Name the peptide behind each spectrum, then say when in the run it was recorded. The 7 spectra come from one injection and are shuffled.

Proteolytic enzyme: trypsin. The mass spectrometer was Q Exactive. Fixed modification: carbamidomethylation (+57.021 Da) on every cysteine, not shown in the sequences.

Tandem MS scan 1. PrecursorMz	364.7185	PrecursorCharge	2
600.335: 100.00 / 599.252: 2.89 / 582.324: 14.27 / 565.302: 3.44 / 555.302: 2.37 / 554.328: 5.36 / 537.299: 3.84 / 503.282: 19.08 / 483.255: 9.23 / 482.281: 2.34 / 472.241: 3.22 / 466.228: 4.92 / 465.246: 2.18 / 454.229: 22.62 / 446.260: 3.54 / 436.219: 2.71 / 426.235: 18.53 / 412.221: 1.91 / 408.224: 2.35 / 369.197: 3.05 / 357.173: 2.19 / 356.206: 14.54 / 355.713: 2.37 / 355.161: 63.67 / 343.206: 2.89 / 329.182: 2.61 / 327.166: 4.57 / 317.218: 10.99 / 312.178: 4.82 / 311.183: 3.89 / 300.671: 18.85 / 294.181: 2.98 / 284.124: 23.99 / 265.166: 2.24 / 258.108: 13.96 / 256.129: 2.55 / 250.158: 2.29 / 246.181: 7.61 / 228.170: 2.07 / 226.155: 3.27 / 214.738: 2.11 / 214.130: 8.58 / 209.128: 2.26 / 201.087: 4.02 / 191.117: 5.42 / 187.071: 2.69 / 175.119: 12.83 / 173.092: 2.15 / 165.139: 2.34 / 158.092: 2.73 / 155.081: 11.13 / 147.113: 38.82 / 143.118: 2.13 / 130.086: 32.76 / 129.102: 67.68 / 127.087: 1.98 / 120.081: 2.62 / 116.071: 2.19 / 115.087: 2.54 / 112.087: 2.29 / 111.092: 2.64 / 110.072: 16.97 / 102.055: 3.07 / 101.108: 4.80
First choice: KPGEAVK
Posterior probability: 99%
Runners-up: none close
Ion assignments: 147.113 -> y1, 246.181 -> y2, 317.218 -> y3, 446.260 -> y4, 503.282 -> y5, 600.335 -> y6, 300.671 -> y6++, 226.155 -> b2, 412.221 -> b4, 483.255 -> b5, 582.324 -> b6, 129.102 -> y1-H2O, 130.086 -> y1-NH3, 228.170 -> y2-H2O, 209.128 -> b2-NH3, 265.166 -> b3-H2O, 465.246 -> b5-H2O, 466.228 -> b5-NH3, 565.302 -> b6-NH3, 101.108 -> a1, 554.328 -> a6, 355.713 -> precursor-H2O++, 356.206 -> precursor-NH3++, 127.087 -> int(PG-CO), 155.081 -> int(PG), 173.092 -> int(EA-CO), 187.071 -> int(GE), 201.087 -> int(EA), 258.108 -> int(GEA), 284.124 -> int(PGE), 355.161 -> int(PGEA), 454.229 -> int(PGEAV), 102.055 -> immonium E
RT: 7.6 min

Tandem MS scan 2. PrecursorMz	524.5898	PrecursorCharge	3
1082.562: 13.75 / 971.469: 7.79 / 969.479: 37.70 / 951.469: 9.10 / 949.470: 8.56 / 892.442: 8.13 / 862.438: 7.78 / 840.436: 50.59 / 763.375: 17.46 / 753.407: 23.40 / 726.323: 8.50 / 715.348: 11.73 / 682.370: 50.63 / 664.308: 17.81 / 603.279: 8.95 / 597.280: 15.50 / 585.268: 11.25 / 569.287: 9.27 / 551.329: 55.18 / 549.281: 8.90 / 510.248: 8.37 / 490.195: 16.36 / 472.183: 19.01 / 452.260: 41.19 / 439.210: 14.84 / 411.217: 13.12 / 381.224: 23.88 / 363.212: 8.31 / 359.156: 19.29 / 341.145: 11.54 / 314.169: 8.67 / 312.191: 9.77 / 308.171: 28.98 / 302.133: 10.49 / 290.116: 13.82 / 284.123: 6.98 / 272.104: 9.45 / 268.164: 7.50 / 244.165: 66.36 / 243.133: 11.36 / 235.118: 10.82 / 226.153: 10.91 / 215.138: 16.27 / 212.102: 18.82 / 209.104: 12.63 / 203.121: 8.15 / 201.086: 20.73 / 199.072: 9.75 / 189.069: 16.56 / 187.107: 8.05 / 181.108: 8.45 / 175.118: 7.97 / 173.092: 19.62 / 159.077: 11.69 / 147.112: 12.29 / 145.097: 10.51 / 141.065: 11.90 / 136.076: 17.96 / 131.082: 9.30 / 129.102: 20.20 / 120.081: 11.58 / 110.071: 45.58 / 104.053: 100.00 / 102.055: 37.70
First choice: MGTAEIESAMVAHPK
Posterior probability: 99%
Runners-up: none close
Ion assignments: 147.112 -> y1, 244.165 -> y2, 381.224 -> y3, 452.260 -> y4, 551.329 -> y5, 682.370 -> y6, 753.407 -> y7, 840.436 -> y8, 969.479 -> y9, 1082.562 -> y10, 189.069 -> b2, 290.116 -> b3, 490.195 -> b5, 603.279 -> b6, 129.102 -> y1-H2O, 226.153 -> y2-H2O, 363.212 -> y3-H2O, 951.469 -> y9-H2O, 272.104 -> b3-H2O, 472.183 -> b5-H2O, 585.268 -> b6-H2O, 131.082 -> int(GT-CO), 141.065 -> int(GT-H2O), 145.097 -> int(TA-CO), 159.077 -> int(GT), 173.092 -> int(TA), 181.108 -> int(AH-CO), 201.086 -> int(AE), 209.104 -> int(AH), 215.138 -> int(EI-CO), 235.118 -> int(HP), 243.133 -> int(EI), 284.123 -> int(TAE-H2O), 302.133 -> int(TAE), 308.171 -> int(VAH), 314.169 -> int(AEI), 359.156 -> int(GTAE), 439.210 -> int(MVAH), 102.055 -> immonium E, 104.053 -> immonium M, 110.071 -> immonium H
RT: 42.6 min

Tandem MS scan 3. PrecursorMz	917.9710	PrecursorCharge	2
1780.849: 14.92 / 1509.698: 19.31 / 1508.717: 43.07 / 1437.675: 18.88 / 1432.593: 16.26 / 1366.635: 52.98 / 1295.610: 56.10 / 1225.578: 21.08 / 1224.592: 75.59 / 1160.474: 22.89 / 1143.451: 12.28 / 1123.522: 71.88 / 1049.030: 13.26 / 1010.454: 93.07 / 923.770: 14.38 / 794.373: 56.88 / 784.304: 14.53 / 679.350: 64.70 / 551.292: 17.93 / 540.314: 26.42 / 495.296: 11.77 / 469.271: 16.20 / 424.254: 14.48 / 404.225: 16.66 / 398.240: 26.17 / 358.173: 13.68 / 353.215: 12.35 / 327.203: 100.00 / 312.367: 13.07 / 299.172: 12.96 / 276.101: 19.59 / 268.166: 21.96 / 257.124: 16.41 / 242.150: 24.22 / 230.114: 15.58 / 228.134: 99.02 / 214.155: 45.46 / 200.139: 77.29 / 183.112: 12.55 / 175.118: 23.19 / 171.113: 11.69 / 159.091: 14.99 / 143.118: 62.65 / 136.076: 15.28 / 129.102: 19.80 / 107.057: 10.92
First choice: NLVAAAATISDEQFTQR
Posterior probability: 98%
Runners-up: none close
Ion assignments: 175.118 -> y1, 404.225 -> y3, 551.292 -> y4, 679.350 -> y5, 1010.454 -> y8, 1123.522 -> y9, 1224.592 -> y10, 1295.610 -> y11, 1366.635 -> y12, 1437.675 -> y13, 1508.717 -> y14, 228.134 -> b2, 327.203 -> b3, 398.240 -> b4, 469.271 -> b5, 540.314 -> b6, 200.139 -> a2, 143.118 -> int(VA-CO), 171.113 -> int(VA), 230.114 -> int(TQ), 242.150 -> int(VAA)
RT: 51.9 min

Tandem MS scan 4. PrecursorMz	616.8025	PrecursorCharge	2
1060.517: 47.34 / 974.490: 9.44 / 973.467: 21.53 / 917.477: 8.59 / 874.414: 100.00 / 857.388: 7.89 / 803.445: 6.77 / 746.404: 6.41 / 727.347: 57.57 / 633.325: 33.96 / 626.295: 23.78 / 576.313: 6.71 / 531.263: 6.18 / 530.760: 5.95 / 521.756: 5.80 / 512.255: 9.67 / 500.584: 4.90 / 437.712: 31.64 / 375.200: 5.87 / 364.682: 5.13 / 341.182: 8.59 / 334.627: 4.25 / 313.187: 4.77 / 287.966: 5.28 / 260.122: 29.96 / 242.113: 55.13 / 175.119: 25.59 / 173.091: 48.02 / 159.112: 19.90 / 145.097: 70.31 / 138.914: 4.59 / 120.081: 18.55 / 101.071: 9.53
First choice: TASVFTNHAER
Posterior probability: 99%
Runners-up: none close
Ion assignments: 175.119 -> y1, 375.200 -> y3, 512.255 -> y4, 626.295 -> y5, 727.347 -> y6, 874.414 -> y7, 437.712 -> y7++, 973.467 -> y8, 1060.517 -> y9, 530.760 -> y9++, 173.091 -> b2, 260.122 -> b3, 857.388 -> y7-NH3, 521.756 -> y9-H2O++, 242.113 -> b3-H2O, 341.182 -> b4-H2O, 145.097 -> a2, 120.081 -> immonium F, 531.263 -> y9++ M+1
RT: 21.5 min

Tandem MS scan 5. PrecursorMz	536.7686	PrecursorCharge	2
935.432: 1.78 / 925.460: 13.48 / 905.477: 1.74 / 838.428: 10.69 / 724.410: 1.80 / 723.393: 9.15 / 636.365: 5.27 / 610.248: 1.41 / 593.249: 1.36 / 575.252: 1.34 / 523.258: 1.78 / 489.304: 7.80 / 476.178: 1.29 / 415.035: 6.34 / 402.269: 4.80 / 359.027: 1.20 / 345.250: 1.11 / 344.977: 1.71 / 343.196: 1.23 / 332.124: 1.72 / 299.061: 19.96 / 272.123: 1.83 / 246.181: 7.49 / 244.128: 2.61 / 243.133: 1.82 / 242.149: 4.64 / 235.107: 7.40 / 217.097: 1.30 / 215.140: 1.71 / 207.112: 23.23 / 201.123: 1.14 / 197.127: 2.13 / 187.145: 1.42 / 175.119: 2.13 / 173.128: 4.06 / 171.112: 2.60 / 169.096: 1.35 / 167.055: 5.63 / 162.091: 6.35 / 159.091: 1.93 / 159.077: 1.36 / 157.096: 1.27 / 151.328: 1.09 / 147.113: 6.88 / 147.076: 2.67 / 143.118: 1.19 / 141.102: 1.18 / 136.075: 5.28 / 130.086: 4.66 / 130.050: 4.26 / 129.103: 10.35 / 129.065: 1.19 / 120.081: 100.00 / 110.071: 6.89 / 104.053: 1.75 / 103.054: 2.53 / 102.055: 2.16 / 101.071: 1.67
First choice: FSDSFSGVVK
Posterior probability: 99%
Runners-up: none close
Ion assignments: 147.113 -> y1, 246.181 -> y2, 345.250 -> y3, 402.269 -> y4, 489.304 -> y5, 636.365 -> y6, 723.393 -> y7, 838.428 -> y8, 925.460 -> y9, 235.107 -> b2, 129.103 -> y1-H2O, 130.086 -> y1-NH3, 217.097 -> b2-H2O, 332.124 -> b3-H2O, 207.112 -> a2, 157.096 -> int(GV), 244.128 -> int(SGV), 343.196 -> int(SGVV), 120.081 -> immonium F
RT: 44.5 min

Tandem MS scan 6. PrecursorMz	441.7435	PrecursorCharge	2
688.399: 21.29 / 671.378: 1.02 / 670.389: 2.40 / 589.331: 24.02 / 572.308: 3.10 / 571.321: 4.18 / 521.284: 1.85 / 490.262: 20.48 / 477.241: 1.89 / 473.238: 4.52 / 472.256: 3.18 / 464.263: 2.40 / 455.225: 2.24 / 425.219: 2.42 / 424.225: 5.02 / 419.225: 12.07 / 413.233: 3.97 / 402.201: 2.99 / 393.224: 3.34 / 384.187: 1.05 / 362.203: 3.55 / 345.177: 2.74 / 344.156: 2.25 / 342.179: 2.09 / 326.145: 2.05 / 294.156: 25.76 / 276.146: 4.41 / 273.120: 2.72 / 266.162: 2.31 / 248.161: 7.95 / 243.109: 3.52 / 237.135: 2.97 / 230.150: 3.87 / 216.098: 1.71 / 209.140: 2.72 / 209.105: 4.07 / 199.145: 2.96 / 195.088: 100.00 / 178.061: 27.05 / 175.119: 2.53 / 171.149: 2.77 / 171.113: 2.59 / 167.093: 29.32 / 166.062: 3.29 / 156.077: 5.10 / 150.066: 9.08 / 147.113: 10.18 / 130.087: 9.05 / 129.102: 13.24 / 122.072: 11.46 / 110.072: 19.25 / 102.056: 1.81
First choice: GHVVAGNTK
Posterior probability: 99%
Runners-up: none close
Ion assignments: 147.113 -> y1, 248.161 -> y2, 362.203 -> y3, 419.225 -> y4, 490.262 -> y5, 589.331 -> y6, 688.399 -> y7, 413.233 -> y8++, 195.088 -> b2, 294.156 -> b3, 393.224 -> b4, 464.263 -> b5, 521.284 -> b6, 129.102 -> y1-H2O, 130.087 -> y1-NH3, 230.150 -> y2-H2O, 345.177 -> y3-NH3, 402.201 -> y4-NH3, 472.256 -> y5-H2O, 473.238 -> y5-NH3, 571.321 -> y6-H2O, 572.308 -> y6-NH3, 670.389 -> y7-H2O, 671.378 -> y7-NH3, 276.146 -> b3-H2O, 167.093 -> a2, 266.162 -> a3, 171.113 -> int(VA), 171.149 -> int(VV-CO), 199.145 -> int(VV), 209.140 -> int(HV-CO), 216.098 -> int(NT), 237.135 -> int(HV), 243.109 -> int(AGN), 273.120 -> int(GNT), 342.179 -> int(VAGN), 344.156 -> int(AGNT), 110.072 -> immonium H
RT: 8.0 min

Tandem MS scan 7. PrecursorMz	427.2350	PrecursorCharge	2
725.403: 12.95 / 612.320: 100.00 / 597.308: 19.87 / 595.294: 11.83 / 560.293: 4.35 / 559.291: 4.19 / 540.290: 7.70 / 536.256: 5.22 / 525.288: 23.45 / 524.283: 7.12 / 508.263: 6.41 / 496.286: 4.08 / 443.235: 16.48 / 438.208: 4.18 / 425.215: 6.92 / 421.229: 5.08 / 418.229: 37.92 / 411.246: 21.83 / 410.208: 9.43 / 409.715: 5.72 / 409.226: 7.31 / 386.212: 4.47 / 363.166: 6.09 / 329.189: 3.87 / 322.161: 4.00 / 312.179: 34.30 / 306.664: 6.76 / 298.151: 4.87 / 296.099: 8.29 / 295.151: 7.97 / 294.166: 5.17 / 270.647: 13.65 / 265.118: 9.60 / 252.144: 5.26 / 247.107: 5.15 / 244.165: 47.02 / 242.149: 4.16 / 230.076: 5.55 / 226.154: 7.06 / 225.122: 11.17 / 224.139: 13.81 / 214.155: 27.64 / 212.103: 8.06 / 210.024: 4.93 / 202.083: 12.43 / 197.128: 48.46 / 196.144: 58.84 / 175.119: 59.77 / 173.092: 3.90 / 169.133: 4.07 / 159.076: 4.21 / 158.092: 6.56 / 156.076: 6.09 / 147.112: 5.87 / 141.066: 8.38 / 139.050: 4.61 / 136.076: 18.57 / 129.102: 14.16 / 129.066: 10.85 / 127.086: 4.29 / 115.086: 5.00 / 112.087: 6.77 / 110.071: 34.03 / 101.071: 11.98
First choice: QLSNVHR
Posterior probability: 99%
Runners-up: none close
Ion assignments: 175.119 -> y1, 312.179 -> y2, 411.246 -> y3, 525.288 -> y4, 612.320 -> y5, 306.664 -> y5++, 725.403 -> y6, 242.149 -> b2, 158.092 -> y1-NH3, 294.166 -> y2-H2O, 295.151 -> y2-NH3, 508.263 -> y4-NH3, 595.294 -> y5-NH3, 298.151 -> y5-NH3++, 224.139 -> b2-H2O, 225.122 -> b2-NH3, 425.215 -> b4-H2O, 524.283 -> b5-H2O, 101.071 -> a1, 214.155 -> a2, 418.229 -> precursor-H2O++, 202.083 -> int(SN), 438.208 -> int(SNVH), 110.071 -> immonium H, 112.087 -> immonium R-NH3
RT: 10.2 min